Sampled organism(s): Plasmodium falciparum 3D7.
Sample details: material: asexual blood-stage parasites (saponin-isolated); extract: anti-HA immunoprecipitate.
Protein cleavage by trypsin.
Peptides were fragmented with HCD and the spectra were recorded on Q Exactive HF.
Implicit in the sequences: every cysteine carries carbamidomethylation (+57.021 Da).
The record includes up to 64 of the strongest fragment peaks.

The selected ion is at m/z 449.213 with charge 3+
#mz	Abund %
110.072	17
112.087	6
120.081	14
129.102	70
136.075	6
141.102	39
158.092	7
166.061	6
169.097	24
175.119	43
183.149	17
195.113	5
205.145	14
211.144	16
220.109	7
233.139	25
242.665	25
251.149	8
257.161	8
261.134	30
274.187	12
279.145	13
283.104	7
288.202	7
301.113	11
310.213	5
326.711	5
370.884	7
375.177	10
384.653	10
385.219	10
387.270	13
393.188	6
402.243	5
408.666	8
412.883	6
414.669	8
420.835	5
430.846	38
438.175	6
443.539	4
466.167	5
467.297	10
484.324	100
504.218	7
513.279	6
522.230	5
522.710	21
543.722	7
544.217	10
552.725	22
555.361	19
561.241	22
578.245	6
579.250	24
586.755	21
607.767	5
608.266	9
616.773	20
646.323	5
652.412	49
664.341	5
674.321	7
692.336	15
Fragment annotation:
- imm R-NH3, 112.09
- imm F, 120.08
- y1-NH3+, 158.09
- y1+, 175.12
- y2+, 288.20
- y3-NH3+, 385.22
- y3+, 402.24
- b6++, 408.67
- y6++, 414.67
- precursor-NH3+++, 443.54
- y4-NH3+, 513.28
- y8-H2O++, 543.72
- y8-NH3++, 544.22
- y8++, 552.73
- y9-H2O++, 607.77
- y9++, 616.77
Leading candidate: IKFEMEQNLR with a calcium ion in place of two protons (+37.947 Da); the site is not settled 90%